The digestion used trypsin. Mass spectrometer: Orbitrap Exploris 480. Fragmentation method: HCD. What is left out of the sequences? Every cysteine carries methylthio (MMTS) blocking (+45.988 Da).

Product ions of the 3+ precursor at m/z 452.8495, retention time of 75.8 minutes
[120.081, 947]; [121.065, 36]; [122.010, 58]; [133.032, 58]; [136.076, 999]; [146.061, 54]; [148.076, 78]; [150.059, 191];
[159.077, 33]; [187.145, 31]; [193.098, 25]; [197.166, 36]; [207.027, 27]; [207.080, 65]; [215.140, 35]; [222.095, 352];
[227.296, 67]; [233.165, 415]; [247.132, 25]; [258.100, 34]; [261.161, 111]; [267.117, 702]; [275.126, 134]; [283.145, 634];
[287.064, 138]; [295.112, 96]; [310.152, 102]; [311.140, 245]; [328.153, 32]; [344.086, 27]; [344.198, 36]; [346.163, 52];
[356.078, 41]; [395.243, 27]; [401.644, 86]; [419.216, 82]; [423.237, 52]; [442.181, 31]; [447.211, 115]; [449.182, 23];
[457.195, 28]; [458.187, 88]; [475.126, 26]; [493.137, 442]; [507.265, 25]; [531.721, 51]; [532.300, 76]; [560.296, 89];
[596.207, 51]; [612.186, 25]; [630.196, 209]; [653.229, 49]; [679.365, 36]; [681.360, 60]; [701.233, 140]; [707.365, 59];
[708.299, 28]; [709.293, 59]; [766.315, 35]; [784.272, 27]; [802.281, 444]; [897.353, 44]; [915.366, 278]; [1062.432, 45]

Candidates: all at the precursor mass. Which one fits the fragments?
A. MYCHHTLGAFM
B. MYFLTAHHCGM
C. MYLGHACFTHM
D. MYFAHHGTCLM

Option: B; peptide: MYFLTAHHCGM.

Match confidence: firm
Fragment assignments:
m/z 120.081: F immonium
m/z 136.076: Y immonium
m/z 150.059: y1
m/z 187.145: internal LT-CO
m/z 207.027: internal CG
m/z 207.080: y2
m/z 215.140: internal LT
m/z 233.165: internal FL-CO
m/z 247.132: internal HH-CO
m/z 261.161: internal FL
m/z 267.117: a2
m/z 275.126: internal HH
m/z 283.145: internal YF-CO
m/z 287.064: internal HC
m/z 295.112: b2
m/z 310.152: internal TAH
m/z 311.140: internal YF
m/z 344.086: internal HCG
m/z 346.163: internal AHH
m/z 356.078: y3
m/z 401.644: y7++
m/z 423.237: internal LTAH
m/z 442.181: b3
m/z 447.211: internal TAHH
m/z 449.182: y8-H2O++
m/z 458.187: y8++
m/z 475.126: y4-H2O
m/z 493.137: y4
m/z 531.721: y9++
m/z 630.196: y5
m/z 701.233: y6
m/z 784.272: y7-H2O
m/z 802.281: y7
m/z 897.353: y8-H2O
m/z 915.366: y8
m/z 1062.432: y9